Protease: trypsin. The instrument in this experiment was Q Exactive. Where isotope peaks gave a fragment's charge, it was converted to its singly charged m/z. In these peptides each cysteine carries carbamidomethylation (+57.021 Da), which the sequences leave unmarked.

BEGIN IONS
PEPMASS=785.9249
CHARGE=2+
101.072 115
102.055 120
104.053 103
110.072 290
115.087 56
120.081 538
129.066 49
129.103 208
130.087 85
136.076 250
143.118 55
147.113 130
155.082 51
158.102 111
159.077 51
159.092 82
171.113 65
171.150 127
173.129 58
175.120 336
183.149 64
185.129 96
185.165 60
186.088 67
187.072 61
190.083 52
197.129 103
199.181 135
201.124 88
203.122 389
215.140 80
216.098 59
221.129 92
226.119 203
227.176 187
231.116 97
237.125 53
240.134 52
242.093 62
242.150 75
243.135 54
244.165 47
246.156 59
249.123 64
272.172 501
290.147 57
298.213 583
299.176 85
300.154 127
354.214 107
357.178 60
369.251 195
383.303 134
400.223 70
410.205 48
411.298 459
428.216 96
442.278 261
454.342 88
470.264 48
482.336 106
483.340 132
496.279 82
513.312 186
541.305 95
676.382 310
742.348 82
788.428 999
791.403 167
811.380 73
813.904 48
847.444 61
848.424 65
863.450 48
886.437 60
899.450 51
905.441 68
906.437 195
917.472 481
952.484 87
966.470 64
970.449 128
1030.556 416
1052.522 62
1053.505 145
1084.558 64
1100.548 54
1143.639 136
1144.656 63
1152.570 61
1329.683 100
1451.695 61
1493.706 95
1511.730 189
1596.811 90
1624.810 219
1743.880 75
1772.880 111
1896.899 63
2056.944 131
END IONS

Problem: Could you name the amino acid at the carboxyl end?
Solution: R = arginine.

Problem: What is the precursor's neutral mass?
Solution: Take the m/z, subtract 1.00728, multiply what remains by 2, and you get 1569.835 Da.

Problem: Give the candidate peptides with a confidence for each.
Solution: AGIGELLEPSTTLGGR
Probability correct: 0.99
Alternative assignments: -

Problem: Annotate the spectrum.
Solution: 788.428 y8, 917.472 y9, 1030.556 y10, 175.120 y1, 1143.639 y11, 300.154 internal IGE, 102.055 immonium E, 101.072 a2, 428.216 b5, 541.305 b6, 299.176 b4, 242.150 b3, 400.223 a5, 357.178 internal GIGE, 129.066 b2, 410.205 b5-H2O

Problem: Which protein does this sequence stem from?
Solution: DNA-directed RNA polymerase subunit beta (Tb04.30O21.140, Q583H5), residues 655 to 670.

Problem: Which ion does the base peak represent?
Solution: The peak at m/z 788.428 comes from y8, that is, the last 8 residues (PSTTLGGR), charge 1+.

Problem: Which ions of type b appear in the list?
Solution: b2, b3, b4, b5 and b6.